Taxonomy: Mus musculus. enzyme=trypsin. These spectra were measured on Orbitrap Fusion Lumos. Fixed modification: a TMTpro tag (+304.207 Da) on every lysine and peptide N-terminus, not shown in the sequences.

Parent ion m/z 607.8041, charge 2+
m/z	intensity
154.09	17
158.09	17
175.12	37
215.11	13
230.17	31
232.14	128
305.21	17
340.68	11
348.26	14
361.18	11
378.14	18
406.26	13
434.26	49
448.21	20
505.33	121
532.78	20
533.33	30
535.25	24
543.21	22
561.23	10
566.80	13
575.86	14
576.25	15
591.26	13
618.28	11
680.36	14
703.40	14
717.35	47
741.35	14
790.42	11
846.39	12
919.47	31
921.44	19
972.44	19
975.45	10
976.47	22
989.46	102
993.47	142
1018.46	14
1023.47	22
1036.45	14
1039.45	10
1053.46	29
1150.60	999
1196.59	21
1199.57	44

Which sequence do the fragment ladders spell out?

For the precursor at m/z 607.8041 in charge state 2+, the neutral mass is 1213.594 Da.

We read the y series from the C-terminus, starting from water plus a proton (19.018):
y1 175.12: +156.10 = R
y2 232.14: +57.02 = G
y3 361.18: +129.04 = E
y4 448.21: +87.03 = S
y5 535.25: +87.04 = S
MH+ - last y ion: 679.35 = a gap, left open

Reading from the N-terminal end, the b series starts at a proton (1.007):
b1 434.26: +433.25 = E with the terminal +304.21
b2 533.33: +99.07 = V
b3 680.36: +147.03 = M(+15.99)

Sequence matched: EVM[Oxidation]SSEGR (theoretical mass 1213.593 Da).

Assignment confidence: firm
Fragment assignments: [(158.09, "y1-NH3"), (175.12, "y1"), (215.11, "y2-NH3"), (232.14, "y2"), (305.21, "cleaved tag"), (361.18, "y3"), (406.26, "a1"), (434.26, "b1"), (448.21, "y4"), (505.33, "a2"), (533.33, "b2"), (535.25, "y5"), (618.28, "y6-CH4SO"), (680.36, "b3"), (703.40, "b4-CH4SO"), (717.35, "y7-CH4SO"), (790.42, "b5-CH4SO"), (919.47, "b6-CH4SO")]